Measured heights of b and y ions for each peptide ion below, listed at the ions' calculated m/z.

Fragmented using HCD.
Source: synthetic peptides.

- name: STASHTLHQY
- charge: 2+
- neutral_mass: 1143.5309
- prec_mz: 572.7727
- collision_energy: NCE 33
Ion m/z,int,label
956.458,63,y8
885.421,43,y7
835.406,100,b8
798.389,41,y6
698.347,61,b7
661.330,41,y5
585.263,52,b6
529.257,27,y9^2+
484.215,16,b5
482.236,82,b9^2+
478.733,43,y8^2+
447.199,85,y3
443.214,32,y7^2+
418.206,31,b8^2+
399.698,28,y6^2+
310.140,49,y2
189.087,63,b2
182.081,26,y1
END

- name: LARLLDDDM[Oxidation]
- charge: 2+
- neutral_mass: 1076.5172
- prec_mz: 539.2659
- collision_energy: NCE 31
Ion m/z,int,label
964.440,7,y8
912.479,100,b8
893.403,7,y7
797.452,49,b7
682.425,43,b6
567.398,45,b5
511.134,9,y4
456.743,10,b8^2+
454.314,12,b4
396.107,6,y3
341.716,3,b6^2+
341.230,23,b3
281.080,31,y2
185.128,10,b2
166.053,76,y1
END

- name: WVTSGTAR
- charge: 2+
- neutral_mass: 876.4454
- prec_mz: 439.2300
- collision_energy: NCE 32
Ion m/z,int,label
691.373,30,y7
592.305,100,y6
491.257,21,y5
474.235,1,b4
404.225,8,y4
387.203,3,b3
286.155,6,b2
246.156,2,y2
175.119,7,y1
END

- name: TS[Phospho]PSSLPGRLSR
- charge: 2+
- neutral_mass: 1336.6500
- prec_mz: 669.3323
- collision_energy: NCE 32
Ion m/z,int,label
972.559,5,y9
885.526,2,y8
798.494,3,y7
685.410,20,y6
588.358,2,y5
535.309,100,y10^2+
486.783,2,y9^2+
443.267,6,y8^2+
399.751,5,y7^2+
375.235,3,y3
343.209,11,y6^2+
262.151,2,y2
175.119,13,y1
END

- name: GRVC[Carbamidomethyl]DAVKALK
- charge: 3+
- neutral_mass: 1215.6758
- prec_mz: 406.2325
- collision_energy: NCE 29
Ion m/z,int,label
957.493,2,b9
886.456,7,b8
758.361,56,b7
744.461,6,y7
659.293,71,b6
629.434,8,y6
588.256,100,b5
558.397,26,y5
535.792,15,b10^2+
502.284,3,y9^2+
479.250,48,b9^2+
473.229,12,b4
459.329,59,y4
452.750,3,y8^2+
443.732,3,b8^2+
379.684,1,b7^2+
331.234,34,y3
330.150,11,b6^2+
315.221,22,y6^2+
313.198,8,b3
294.632,11,b5^2+
279.702,7,y5^2+
260.197,15,y2
237.118,3,b4^2+
230.168,7,y4^2+
214.130,9,b2
147.113,38,y1
END

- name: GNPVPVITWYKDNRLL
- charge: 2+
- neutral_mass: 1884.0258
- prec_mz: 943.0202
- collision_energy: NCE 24
Ion m/z,int,label
1517.848,100,y12
1420.795,2,y11
1370.710,5,b12
1321.726,5,y10
1208.642,12,y9
1107.595,7,y8
921.515,6,y7
914.509,2,y15^2+
877.473,6,b15^2+
857.488,48,y14^2+
778.446,3,b8
759.427,76,y12^2+
758.452,4,y6
677.398,5,b7
630.357,3,y5
515.330,11,y4
368.193,40,b4
269.124,43,b3
172.072,4,b2
END

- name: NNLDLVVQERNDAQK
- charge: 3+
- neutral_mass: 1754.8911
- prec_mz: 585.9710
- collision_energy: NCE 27
Ion m/z,int,label
1087.549,4,y9
988.481,2,y8
821.431,8,y14^2+
764.410,73,y13^2+
731.379,2,y6
707.868,100,y12^2+
650.354,41,y11^2+
593.812,36,y10^2+
575.278,2,y5
544.278,36,y9^2+
494.744,7,y8^2+
457.204,2,b4
346.208,6,y3
342.177,9,b3
229.093,25,b2
147.113,4,y1
END

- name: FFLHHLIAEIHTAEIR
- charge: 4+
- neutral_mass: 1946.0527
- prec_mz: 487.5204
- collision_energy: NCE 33
Ion m/z,int,label
1265.721,4,y11
1152.637,17,y10
1108.594,4,b9
1039.553,15,y9
979.551,2,b8
968.516,8,y8
839.473,11,y7
795.430,6,b6
770.423,5,y13^2+
726.389,44,y6
701.894,43,y12^2+
682.346,13,b5
633.364,24,y11^2+
600.669,30,y15^3+
589.330,100,y5
576.822,23,y10^2+
554.801,9,b9^2+
551.646,24,y14^3+
545.287,8,b4
520.280,32,y9^2+
513.951,51,y13^3+
490.279,8,b8^2+
488.283,56,y4
484.762,6,y8^2+
468.265,23,y12^3+
454.761,4,b7^2+
453.584,1,b11^3+
420.240,24,y7^2+
417.246,11,y3
408.228,3,b3
398.219,29,b6^2+
370.203,10,b9^3+
363.698,46,y6^2+
341.677,6,b5^2+
295.144,23,b2
288.203,66,y2
175.119,18,y1
END